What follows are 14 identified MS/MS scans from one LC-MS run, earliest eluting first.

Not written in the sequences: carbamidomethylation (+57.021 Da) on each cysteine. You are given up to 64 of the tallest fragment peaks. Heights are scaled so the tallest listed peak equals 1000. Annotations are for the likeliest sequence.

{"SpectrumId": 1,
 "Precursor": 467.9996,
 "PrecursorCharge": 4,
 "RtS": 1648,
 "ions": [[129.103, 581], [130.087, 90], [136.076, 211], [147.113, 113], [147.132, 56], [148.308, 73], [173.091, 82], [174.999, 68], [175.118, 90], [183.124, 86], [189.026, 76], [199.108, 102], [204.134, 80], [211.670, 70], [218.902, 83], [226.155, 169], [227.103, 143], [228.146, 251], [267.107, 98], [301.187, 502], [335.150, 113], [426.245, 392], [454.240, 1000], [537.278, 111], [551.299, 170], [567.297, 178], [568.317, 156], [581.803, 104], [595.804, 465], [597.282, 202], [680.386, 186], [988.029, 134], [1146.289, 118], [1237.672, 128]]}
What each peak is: 147.113: y(1) | 204.134: y(2) | 301.187: y(3) | 567.297: y(5) | 680.386: y(6) | 595.804: y(10)²⁺ | 228.146: b(2) | 454.240: b(4) | 551.299: b(5) | 129.103: y(1)-H2O | 130.087: y(1)-NH3 | 426.245: a(4) | 199.108: internal-PE-CO | 226.155: internal-PK | 227.103: internal-PE | 267.107: internal-HE
Assignment: RAPEPKPEFHIHEPGK - confident, 99%
Modifications: none | Precursor error: -0.0 ppm | Share of listed intensity explained: 70%

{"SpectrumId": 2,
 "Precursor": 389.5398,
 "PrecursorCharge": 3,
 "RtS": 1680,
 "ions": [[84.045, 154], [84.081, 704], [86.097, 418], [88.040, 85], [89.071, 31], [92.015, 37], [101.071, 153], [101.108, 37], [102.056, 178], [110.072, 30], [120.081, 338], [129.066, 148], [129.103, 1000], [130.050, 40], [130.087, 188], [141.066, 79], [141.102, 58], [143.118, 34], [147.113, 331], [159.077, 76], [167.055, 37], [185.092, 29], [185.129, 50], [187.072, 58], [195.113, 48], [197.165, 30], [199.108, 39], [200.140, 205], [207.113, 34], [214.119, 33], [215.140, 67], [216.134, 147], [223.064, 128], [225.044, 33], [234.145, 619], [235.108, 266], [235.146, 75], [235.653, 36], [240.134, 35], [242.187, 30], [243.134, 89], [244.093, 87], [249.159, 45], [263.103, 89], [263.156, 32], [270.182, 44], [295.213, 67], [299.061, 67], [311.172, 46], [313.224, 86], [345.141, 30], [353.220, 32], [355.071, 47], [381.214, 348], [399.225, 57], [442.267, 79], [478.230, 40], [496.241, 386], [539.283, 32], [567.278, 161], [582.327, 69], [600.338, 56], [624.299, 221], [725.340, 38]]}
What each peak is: 147.113: y(1) | 234.145: y(2) | 381.214: y(3) | 496.241: y(4) | 567.278: y(5) | 624.299: y(6) | 200.140: b(2) | 313.224: b(3) | 442.267: b(4) | 600.338: b(6) | 129.103: y(1)-H2O | 130.087: y(1)-NH3 | 216.134: y(2)-H2O | 478.230: y(4)-H2O | 539.283: y(10)-H2O²⁺ | 295.213: b(3)-H2O | 263.156: b(5)-H2O²⁺ | 582.327: b(6)-H2O | 101.071: internal-GA-CO | 129.066: internal-GA | 141.066: internal-TG-H2O | 159.077: internal-TG | 187.072: internal-AD | 207.113: internal-FS-CO | 215.140: internal-IE-CO | 235.108: internal-FS | 242.187: internal-KI | 243.134: internal-IE | 244.093: internal-GAD | 263.103: internal-DF | 345.141: internal-TGAD | 84.045: imm. E-H2O | 84.081: imm. K-NH3 | 86.097: imm. L/I | 88.040: imm. D | 101.108: imm. K | 102.056: imm. E | 120.081: imm. F
Assignment: AKIETGADFSK - confident, 99%
Modifications: none | Precursor error: -0.3 ppm | Share of listed intensity explained: 86%

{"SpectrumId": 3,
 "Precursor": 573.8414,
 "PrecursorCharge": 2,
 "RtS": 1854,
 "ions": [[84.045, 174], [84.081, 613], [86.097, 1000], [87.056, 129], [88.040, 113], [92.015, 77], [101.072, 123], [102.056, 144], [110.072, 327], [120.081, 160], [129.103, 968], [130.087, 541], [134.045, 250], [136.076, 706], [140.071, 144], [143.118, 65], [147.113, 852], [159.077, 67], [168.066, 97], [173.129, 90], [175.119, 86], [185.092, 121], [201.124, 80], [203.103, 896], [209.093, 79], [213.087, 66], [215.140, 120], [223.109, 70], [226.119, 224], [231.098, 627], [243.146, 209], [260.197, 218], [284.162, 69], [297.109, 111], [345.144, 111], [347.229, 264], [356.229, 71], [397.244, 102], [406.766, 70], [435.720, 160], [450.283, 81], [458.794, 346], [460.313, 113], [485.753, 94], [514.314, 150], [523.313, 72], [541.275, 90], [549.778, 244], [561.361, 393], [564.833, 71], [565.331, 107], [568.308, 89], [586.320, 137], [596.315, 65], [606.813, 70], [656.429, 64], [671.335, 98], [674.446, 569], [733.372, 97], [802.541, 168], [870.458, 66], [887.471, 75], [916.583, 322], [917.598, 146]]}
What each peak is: 147.113: y(1) | 260.197: y(2) | 347.229: y(3) | 460.313: y(4) | 561.361: y(5) | 674.446: y(6) | 802.541: y(7) | 916.583: y(8) | 458.794: y(8)²⁺ | 523.313: y(9)²⁺ | 231.098: b(2) | 345.144: b(3) | 586.320: b(5) | 129.103: y(1)-H2O | 130.087: y(1)-NH3 | 656.429: y(6)-H2O | 450.283: y(8)-NH3²⁺ | 514.314: y(9)-H2O²⁺ | 213.087: b(2)-H2O | 568.308: b(5)-H2O | 870.458: b(8)-NH3 | 203.103: a(2) | 564.833: prec-H2O²⁺ | 565.331: prec-NH3²⁺ | 173.129: internal-LS-CO | 201.124: internal-LS | 215.140: internal-LT | 243.146: internal-NK | 356.229: internal-NKL | 84.045: imm. E-H2O | 84.081: imm. K-NH3 | 86.097: imm. L/I | 87.056: imm. N | 102.056: imm. E
Assignment: TENKLTLSIK - confident, 99%
Modifications: none | Precursor error: +2.3 ppm | Share of listed intensity explained: 70%

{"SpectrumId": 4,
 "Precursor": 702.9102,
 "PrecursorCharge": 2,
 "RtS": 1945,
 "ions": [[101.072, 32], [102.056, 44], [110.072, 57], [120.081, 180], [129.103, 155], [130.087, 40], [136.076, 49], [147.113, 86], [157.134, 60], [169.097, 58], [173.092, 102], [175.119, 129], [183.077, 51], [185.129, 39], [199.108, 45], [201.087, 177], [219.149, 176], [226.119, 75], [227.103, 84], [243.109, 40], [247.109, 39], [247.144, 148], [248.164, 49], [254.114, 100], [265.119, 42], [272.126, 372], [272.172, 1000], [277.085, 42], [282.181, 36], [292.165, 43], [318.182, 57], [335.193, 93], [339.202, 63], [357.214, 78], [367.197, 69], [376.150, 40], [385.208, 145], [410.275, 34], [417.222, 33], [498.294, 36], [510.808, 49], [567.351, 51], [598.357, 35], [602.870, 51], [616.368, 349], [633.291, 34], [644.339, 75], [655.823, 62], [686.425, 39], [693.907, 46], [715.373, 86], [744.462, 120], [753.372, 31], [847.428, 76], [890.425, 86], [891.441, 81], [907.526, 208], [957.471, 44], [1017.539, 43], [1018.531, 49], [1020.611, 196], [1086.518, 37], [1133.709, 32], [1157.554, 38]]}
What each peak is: 147.113: y(1) | 248.164: y(2) | 335.193: y(3) | 616.368: y(6) | 744.462: y(7) | 907.526: y(8) | 1020.611: y(9) | 510.808: y(9)²⁺ | 567.351: y(10)²⁺ | 602.870: y(11)²⁺ | 201.087: b(2) | 272.126: b(3) | 385.208: b(4) | 498.294: b(5) | 129.103: y(1)-H2O | 130.087: y(1)-NH3 | 598.357: y(6)-H2O | 183.077: b(2)-H2O | 254.114: b(3)-H2O | 367.197: b(4)-H2O | 102.056: a(1) | 173.092: a(2) | 357.214: a(4) | 693.907: prec-H2O²⁺ | 157.134: internal-AI-CO | 169.097: internal-PA | 185.129: internal-AI | 282.181: internal-PAI | 292.165: internal-YK | 410.275: internal-KPAI | 136.076: imm. Y
Assignment: EAAILYKPAISTK - confident, 99%
Modifications: none | Precursor error: +2.4 ppm | Share of listed intensity explained: 49%
Likely also present: VFAENQAGLSDPR (2+, m/z 702.35): 175.119: y(1) | 247.144: b(2) | 272.172: y(2) | 318.182: b(3) | 644.339: y(6) | 715.373: y(7) | 957.471: y(9) | 1086.518: y(10) | 1157.554: y(11)

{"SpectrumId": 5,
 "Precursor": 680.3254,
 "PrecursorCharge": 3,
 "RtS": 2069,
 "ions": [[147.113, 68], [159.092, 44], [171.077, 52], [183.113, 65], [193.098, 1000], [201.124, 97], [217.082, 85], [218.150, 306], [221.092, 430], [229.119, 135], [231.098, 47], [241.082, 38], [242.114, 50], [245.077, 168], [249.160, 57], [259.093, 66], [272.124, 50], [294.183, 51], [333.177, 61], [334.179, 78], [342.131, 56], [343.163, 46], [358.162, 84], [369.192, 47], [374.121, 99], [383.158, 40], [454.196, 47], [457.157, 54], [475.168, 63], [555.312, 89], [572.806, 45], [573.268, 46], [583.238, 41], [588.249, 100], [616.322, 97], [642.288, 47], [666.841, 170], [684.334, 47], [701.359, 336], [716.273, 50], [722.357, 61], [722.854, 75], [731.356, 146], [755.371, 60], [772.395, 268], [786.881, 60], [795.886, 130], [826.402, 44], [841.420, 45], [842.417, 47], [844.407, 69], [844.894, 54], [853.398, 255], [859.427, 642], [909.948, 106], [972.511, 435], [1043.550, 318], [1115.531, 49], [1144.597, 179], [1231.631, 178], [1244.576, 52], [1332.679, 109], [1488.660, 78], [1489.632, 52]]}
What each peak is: 147.113: y(1) | 218.150: y(2) | 333.177: y(3) | 701.359: y(6) | 772.395: y(7) | 859.427: y(8) | 972.511: y(9) | 1043.550: y(10) | 1144.597: y(11) | 572.806: y(11)²⁺ | 1231.631: y(12) | 616.322: y(12)²⁺ | 1332.679: y(13) | 666.841: y(13)²⁺ | 795.886: y(15)²⁺ | 853.398: y(16)²⁺ | 909.948: y(17)²⁺ | 221.092: b(2) | 334.179: b(3) | 201.124: y(2)-NH3 | 684.334: y(6)-NH3 | 755.371: y(7)-NH3 | 841.420: y(8)-H2O | 722.357: y(14)-H2O²⁺ | 722.854: y(14)-NH3²⁺ | 786.881: y(15)-H2O²⁺ | 844.894: b(16)-H2O²⁺ | 193.098: a(2) | 217.082: internal-DE-CO | 229.119: internal-LD | 231.098: internal-ET | 241.082: internal-EE-H2O | 245.077: internal-DE | 259.093: internal-EE | 358.162: internal-LDE | 369.192: internal-PRD | 374.121: internal-DEE | 475.168: internal-DEET | 842.417: y(8)-H2O M+1
Assignment: GYLDEETSTALSAPRDDAK - confident, 99%
Modifications: none | Precursor error: +2.6 ppm | Share of listed intensity explained: 82%

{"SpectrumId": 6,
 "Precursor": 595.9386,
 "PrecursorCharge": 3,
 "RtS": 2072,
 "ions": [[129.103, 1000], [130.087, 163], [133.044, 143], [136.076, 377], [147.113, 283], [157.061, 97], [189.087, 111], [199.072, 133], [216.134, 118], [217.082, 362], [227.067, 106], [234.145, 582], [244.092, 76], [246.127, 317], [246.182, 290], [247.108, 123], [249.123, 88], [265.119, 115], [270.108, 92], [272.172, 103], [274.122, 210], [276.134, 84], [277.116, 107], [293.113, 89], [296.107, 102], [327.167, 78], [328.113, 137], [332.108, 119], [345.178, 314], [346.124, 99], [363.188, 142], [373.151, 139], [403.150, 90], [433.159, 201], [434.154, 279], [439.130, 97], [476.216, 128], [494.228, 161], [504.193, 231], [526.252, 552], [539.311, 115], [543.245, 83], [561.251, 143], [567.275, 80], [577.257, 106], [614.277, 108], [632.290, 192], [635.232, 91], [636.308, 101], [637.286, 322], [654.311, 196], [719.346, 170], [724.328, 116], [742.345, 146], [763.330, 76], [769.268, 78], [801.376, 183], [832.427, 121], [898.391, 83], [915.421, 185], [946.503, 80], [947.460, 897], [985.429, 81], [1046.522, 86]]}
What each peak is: 147.113: y(1) | 234.145: y(2) | 363.188: y(3) | 526.252: y(4) | 654.311: y(5) | 801.376: y(6) | 915.421: y(7) | 494.228: b(4) | 742.345: b(6) | 985.429: b(8) | 129.103: y(1)-H2O | 130.087: y(1)-NH3 | 216.134: y(2)-H2O | 345.178: y(3)-H2O | 637.286: y(5)-NH3 | 898.391: y(7)-NH3 | 476.216: b(4)-H2O | 577.257: b(5)-H2O | 724.328: b(6)-H2O | 136.076: imm. Y
Assignment: SDKYTFENFQYESK - confident, 99%
Modifications: none | Precursor error: +2.6 ppm | Share of listed intensity explained: 44%

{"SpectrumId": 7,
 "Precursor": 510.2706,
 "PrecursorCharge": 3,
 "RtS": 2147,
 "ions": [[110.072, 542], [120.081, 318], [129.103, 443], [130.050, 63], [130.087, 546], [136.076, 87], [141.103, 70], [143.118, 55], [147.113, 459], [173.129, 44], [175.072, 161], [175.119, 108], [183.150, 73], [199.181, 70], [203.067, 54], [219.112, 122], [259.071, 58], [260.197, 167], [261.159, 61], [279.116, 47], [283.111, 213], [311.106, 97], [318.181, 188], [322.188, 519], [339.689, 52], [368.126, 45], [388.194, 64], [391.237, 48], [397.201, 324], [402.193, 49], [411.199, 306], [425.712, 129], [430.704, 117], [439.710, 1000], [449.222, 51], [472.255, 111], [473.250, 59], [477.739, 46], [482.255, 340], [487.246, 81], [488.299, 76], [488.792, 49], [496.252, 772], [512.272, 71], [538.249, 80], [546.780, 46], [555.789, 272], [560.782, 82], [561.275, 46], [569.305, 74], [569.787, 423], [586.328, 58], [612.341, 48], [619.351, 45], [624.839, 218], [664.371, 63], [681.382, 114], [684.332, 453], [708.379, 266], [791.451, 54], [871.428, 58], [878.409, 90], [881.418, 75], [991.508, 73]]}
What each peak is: 147.113: y(1) | 260.197: y(2) | 391.237: y(3) | 203.067: b(2) | 472.255: b(4) | 569.305: b(5) | 684.332: b(6) | 411.199: b(7)²⁺ | 878.409: b(8) | 439.710: b(8)²⁺ | 496.252: b(9)²⁺ | 569.787: b(10)²⁺ | 129.103: y(1)-H2O | 130.087: y(1)-NH3 | 402.193: b(7)-H2O²⁺ | 430.704: b(8)-H2O²⁺ | 487.246: b(9)-H2O²⁺ | 560.782: b(10)-H2O²⁺ | 561.275: b(10)-NH3²⁺ | 175.072: a(2) | 261.159: internal-LF | 279.116: internal-FM | 318.181: internal-GLF | 449.222: internal-GLFM | 110.072: imm. H | 120.081: imm. F
Assignment: DSLRPDHGLFMIK - confident, 99%
Modifications: none | Precursor error: +2.1 ppm | Share of listed intensity explained: 61%

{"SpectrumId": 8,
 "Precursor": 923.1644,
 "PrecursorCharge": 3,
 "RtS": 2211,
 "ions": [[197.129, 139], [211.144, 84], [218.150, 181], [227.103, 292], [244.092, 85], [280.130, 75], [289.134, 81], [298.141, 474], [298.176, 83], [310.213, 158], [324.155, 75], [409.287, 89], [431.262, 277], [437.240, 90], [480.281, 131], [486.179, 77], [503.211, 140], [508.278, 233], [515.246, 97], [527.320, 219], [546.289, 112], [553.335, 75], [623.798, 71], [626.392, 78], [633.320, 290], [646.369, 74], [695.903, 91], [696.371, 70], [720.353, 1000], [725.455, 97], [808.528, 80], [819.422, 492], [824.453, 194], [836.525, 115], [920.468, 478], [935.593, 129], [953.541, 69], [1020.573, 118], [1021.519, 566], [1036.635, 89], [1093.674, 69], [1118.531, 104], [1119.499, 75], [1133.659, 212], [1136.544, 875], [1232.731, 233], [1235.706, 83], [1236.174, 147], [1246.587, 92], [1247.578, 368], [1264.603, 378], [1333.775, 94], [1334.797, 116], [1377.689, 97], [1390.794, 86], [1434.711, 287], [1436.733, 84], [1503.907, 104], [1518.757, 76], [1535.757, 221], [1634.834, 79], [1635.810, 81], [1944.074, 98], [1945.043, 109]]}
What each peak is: 218.150: y(2) | 431.262: y(4) | 546.289: y(5) | 633.320: y(6) | 720.353: y(7) | 819.422: y(8) | 920.468: y(9) | 1021.519: y(10) | 1136.544: y(11) | 1264.603: y(12) | 1377.689: y(13) | 1434.711: y(14) | 1535.757: y(15) | 1634.834: y(16) | 298.141: b(3) | 508.278: b(5) | 824.453: b(8) | 1020.573: b(10) | 1133.659: b(11) | 1232.731: b(12) | 1333.775: b(13) | 1390.794: b(14) | 695.903: b(14)²⁺ | 1118.531: y(11)-H2O | 1246.587: y(12)-H2O | 1247.578: y(12)-NH3 | 623.798: y(12)-H2O²⁺ | 280.130: b(3)-H2O | 480.281: a(5) | 197.129: internal-PV | 211.144: internal-PI | 227.103: internal-PE | 244.092: internal-QD | 298.176: internal-PIS | 310.213: internal-PVI | 324.155: internal-PEP | 437.240: internal-PEPI | 527.320: internal-PISTK
Assignment: APEPISTKPVIVTGLQDTTVSSDNVAK - confident, 99%
Modifications: none | Precursor error: +2.3 ppm | Share of listed intensity explained: 79%

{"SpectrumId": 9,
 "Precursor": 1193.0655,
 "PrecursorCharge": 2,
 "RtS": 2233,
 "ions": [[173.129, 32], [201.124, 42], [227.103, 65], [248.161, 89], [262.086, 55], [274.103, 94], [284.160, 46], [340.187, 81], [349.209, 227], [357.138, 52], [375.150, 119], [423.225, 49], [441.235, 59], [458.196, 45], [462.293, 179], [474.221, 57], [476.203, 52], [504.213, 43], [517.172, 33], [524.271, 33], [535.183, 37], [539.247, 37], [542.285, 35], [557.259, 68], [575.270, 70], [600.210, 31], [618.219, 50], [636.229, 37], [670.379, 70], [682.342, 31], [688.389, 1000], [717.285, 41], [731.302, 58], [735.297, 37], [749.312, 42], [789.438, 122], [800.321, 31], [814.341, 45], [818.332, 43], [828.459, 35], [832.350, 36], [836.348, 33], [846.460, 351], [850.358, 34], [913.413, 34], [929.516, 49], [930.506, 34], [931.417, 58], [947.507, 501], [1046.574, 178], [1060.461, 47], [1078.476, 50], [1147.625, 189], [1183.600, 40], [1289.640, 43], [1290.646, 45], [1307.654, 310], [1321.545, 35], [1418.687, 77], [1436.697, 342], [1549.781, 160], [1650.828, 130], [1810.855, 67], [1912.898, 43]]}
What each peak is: 248.161: y(2) | 349.209: y(3) | 462.293: y(4) | 688.389: y(6) | 789.438: y(7) | 846.460: y(8) | 947.507: y(9) | 1046.574: y(10) | 1147.625: y(11) | 1307.654: y(12) | 1436.697: y(13) | 1549.781: y(14) | 1650.828: y(15) | 1810.855: y(16) | 201.124: b(2) | 474.221: b(5) | 575.270: b(6) | 735.297: b(7) | 836.348: b(8) | 1078.476: b(10) | 670.379: y(6)-H2O | 1289.640: y(12)-H2O | 1418.687: y(13)-H2O | 284.160: b(3)-H2O | 557.259: b(6)-H2O | 717.285: b(7)-H2O | 818.332: b(8)-H2O | 931.417: b(9)-H2O | 1060.461: b(10)-H2O | 1321.545: b(12)-H2O | 173.129: a(2) | 227.103: internal-PE | 262.086: internal-TC | 274.103: internal-TGD | 340.187: internal-PEL | 375.150: internal-TTGD | 441.235: internal-TPEL | 504.213: internal-CTLE | 542.285: internal-PELTT | 1290.646: y(12)-H2O M+1
Assignment: VTTGDTCTLECTVTGTPELTTK - confident, 99%
Modifications: only the fixed ones | Precursor error: +3.2 ppm | Share of listed intensity explained: 85% | Organism: Sus scrofa

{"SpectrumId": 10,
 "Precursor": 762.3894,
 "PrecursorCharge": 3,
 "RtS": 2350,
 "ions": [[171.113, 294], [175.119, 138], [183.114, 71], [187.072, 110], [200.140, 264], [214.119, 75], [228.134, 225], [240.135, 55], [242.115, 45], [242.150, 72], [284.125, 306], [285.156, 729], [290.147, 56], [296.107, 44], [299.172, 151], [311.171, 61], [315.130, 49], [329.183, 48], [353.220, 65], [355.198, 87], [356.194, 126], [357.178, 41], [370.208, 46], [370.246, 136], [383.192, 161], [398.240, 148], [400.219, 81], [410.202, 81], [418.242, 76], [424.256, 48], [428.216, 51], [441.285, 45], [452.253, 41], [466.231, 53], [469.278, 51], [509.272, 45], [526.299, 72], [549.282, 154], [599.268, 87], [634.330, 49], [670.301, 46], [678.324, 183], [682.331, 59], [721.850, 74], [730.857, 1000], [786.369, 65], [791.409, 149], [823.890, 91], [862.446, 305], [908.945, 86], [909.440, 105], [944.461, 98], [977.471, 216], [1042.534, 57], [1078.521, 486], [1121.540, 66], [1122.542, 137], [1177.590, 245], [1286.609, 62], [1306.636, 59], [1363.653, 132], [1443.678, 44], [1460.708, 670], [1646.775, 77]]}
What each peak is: 175.119: y(1) | 290.147: y(2) | 418.242: y(3) | 549.282: y(4) | 678.324: y(5) | 791.409: y(6) | 862.446: y(7) | 977.471: y(8) | 1078.521: y(9) | 1177.590: y(10) | 1306.636: y(11) | 1363.653: y(12) | 682.331: y(12)²⁺ | 1460.708: y(13) | 730.857: y(13)²⁺ | 1646.775: y(15) | 823.890: y(15)²⁺ | 908.945: y(17)²⁺ | 944.461: y(18)²⁺ | 171.113: b(2) | 285.156: b(3) | 398.240: b(4) | 469.278: b(5) | 526.299: b(6) | 1443.678: y(13)-NH3 | 721.850: y(13)-H2O²⁺ | 786.369: y(14)-H2O²⁺ | 452.253: b(5)-NH3 | 509.272: b(6)-NH3 | 370.246: a(4) | 441.285: a(5) | 187.072: internal-GE | 200.140: internal-NI-CO | 214.119: internal-VN | 228.134: internal-NI | 242.150: internal-IAG | 284.125: internal-GEP | 299.172: internal-NIA | 356.194: internal-NIAG | 357.178: internal-GIGE | 383.192: internal-PGEV | 599.268: internal-PGEVTD | 909.440: y(17)²⁺ M+1
Assignment: AVNIAGIGEPGEVTDAIEMKDR - confident, 99%
Modifications: none | Precursor error: +4.1 ppm | Share of listed intensity explained: 86%

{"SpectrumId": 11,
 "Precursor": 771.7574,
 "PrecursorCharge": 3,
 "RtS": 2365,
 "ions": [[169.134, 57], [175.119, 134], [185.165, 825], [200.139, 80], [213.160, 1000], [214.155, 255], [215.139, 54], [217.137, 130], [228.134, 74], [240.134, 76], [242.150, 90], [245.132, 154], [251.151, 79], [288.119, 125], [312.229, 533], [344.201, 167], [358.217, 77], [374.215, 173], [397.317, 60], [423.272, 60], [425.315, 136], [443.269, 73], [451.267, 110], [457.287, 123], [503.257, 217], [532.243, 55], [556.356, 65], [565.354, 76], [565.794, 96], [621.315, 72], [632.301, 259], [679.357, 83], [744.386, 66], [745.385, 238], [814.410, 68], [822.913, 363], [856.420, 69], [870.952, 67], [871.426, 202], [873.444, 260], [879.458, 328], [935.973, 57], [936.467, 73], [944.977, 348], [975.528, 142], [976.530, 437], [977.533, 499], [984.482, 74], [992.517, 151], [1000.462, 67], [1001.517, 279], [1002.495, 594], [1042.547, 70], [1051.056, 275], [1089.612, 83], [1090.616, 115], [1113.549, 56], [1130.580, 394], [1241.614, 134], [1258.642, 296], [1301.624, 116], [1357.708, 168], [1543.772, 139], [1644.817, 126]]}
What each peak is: 175.119: y(1) | 374.215: y(3) | 503.257: y(4) | 632.301: y(5) | 745.385: y(6) | 873.444: y(7) | 1002.495: y(8) | 1130.580: y(9) | 565.794: y(9)²⁺ | 1258.642: y(10) | 1357.708: y(11) | 679.357: y(11)²⁺ | 1543.772: y(13) | 1644.817: y(14) | 822.913: y(14)²⁺ | 879.458: y(15)²⁺ | 944.977: y(16)²⁺ | 1001.517: y(17)²⁺ | 1051.056: y(18)²⁺ | 213.160: b(2) | 312.229: b(3) | 425.315: b(4) | 556.356: b(5) | 856.420: y(7)-NH3 | 984.482: y(8)-H2O | 1113.549: y(9)-NH3 | 1241.614: y(10)-NH3 | 621.315: y(10)-NH3²⁺ | 935.973: y(16)-H2O²⁺ | 936.467: y(16)-NH3²⁺ | 992.517: y(17)-H2O²⁺ | 1042.547: y(18)-NH3²⁺ | 185.165: a(2) | 397.317: a(4) | 200.139: internal-VQ-CO | 214.155: internal-QL-CO | 215.139: internal-LT | 217.137: internal-LM-CO | 228.134: internal-VQ | 242.150: internal-QL | 245.132: internal-LM | 288.119: internal-TGE | 344.201: internal-VLM | 358.217: internal-LML | 443.269: internal-VVLM | 457.287: internal-VLML
Assignment: IVVLMLTGEVQKEQLEEAQR - confident, 99%
Modifications: none | Precursor error: +4.1 ppm | Share of listed intensity explained: 80%

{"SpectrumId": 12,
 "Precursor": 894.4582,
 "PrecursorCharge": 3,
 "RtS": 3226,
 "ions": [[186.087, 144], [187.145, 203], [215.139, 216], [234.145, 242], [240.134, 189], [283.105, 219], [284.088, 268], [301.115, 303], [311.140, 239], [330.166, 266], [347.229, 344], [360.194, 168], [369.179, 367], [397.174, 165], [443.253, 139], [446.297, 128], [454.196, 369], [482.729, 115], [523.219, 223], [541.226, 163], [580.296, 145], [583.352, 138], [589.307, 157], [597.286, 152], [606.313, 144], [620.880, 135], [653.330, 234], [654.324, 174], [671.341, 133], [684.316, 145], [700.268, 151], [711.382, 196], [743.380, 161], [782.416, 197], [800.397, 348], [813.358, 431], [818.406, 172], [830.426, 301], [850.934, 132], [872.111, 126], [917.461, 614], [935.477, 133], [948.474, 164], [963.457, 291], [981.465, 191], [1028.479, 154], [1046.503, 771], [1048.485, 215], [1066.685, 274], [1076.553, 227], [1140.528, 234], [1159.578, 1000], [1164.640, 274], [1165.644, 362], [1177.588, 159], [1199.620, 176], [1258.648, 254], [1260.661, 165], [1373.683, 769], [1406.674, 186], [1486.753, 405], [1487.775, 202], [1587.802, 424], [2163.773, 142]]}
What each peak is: 234.145: y(2) | 347.229: y(3) | 446.297: y(4) | 583.352: y(5) | 743.380: y(6) | 830.426: y(7) | 917.461: y(8) | 1046.503: y(9) | 1159.578: y(10) | 580.296: y(10)²⁺ | 1258.648: y(11) | 1373.683: y(12) | 1486.753: y(13) | 1587.802: y(14) | 850.934: y(15)²⁺ | 186.087: b(2) | 301.115: b(3) | 671.341: b(7) | 818.406: b(8) | 981.465: b(9) | 215.139: y(4)-NH3²⁺ | 1028.479: y(9)-H2O | 283.105: b(3)-H2O | 284.088: b(3)-NH3 | 397.174: b(4)-NH3 | 454.196: b(5)-NH3 | 541.226: b(6)-NH3 | 653.330: b(7)-H2O | 800.397: b(8)-H2O | 963.457: b(9)-H2O | 1076.553: b(10)-H2O | 1177.588: b(11)-H2O | 1406.674: b(13)-NH3 | 311.140: internal-FY | 330.166: internal-TLD | 443.253: internal-LTLD
Assignment: QGDLGSLFYLTLDVIESSCHVLSK - confident, 99%
Modifications: only the fixed ones | Precursor error: +4.1 ppm | Share of listed intensity explained: 65%

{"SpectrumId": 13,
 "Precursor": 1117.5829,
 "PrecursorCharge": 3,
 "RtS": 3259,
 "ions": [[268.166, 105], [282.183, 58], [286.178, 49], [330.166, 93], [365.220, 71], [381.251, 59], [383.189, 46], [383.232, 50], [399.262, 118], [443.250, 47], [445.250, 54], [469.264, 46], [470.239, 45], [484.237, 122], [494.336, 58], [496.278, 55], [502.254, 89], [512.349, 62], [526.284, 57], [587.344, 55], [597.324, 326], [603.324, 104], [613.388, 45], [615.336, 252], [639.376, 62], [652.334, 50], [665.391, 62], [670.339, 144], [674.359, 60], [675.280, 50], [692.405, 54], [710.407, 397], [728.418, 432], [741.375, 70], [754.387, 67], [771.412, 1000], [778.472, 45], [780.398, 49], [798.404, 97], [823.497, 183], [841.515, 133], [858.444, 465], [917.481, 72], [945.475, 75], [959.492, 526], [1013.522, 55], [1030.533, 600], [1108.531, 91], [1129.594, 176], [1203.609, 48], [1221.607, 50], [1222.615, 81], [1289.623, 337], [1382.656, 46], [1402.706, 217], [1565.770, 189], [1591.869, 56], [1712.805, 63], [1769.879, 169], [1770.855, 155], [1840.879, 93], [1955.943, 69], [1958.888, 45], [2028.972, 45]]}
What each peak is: 445.250: y(4) | 603.324: y(6) | 674.359: y(7) | 771.412: y(8) | 858.444: y(9) | 959.492: y(10) | 1030.533: y(11) | 1129.594: y(12) | 1289.623: y(13) | 1402.706: y(14) | 1565.770: y(15) | 1769.879: y(17) | 1840.879: y(18) | 1955.943: y(19) | 330.166: b(3) | 502.254: b(5) | 615.336: b(6) | 728.418: b(7) | 841.515: b(8) | 754.387: y(8)-NH3 | 383.189: b(4)-H2O | 484.237: b(5)-H2O | 597.324: b(6)-H2O | 710.407: b(7)-H2O | 823.497: b(8)-H2O | 587.344: a(6) | 268.166: internal-IAT-H2O | 282.183: internal-IPA | 286.178: internal-IAT | 383.232: internal-PAIT | 399.262: internal-IATL
Assignment: TDIATLLIPAITTADAGFYLCVATSPAGTAQAR - confident, 99%
Modifications: only the fixed ones | Precursor error: +1.2 ppm | Share of listed intensity explained: 76%

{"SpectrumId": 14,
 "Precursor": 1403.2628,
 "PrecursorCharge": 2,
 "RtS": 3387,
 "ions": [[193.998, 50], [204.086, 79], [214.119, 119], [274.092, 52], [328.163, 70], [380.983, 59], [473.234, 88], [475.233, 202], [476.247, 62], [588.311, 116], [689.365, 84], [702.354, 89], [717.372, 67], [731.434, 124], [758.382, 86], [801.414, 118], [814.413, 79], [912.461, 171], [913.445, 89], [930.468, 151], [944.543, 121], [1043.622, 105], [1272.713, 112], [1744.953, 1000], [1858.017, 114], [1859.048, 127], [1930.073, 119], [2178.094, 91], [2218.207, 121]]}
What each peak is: 731.434: y(7) | 944.543: y(9) | 1043.622: y(10) | 1272.713: y(12) | 1744.953: y(16) | 2218.207: y(21) | 214.119: b(2) | 328.163: b(3) | 475.233: b(4) | 588.311: b(5) | 689.365: b(6) | 758.382: b(7)-H2O | 930.468: b(9)-H2O | 702.354: internal-PEFVTQ
Assignment: NVNFLTSTAIPEFVTQVNVALEALSK - fairly confident, 90%
Modifications: none | Precursor error: +5.4 ppm | Share of listed intensity explained: 65%

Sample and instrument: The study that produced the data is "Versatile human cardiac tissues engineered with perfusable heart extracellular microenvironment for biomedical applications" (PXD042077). The sample material stems from Sus scrofa domesticus. Experimental condition: material: decellularized heart extracellular matrix hydrogel. Enzymatic digestion was performed using trypsin. Instrument used: Q Exactive HF. Fragmentation used: HCD.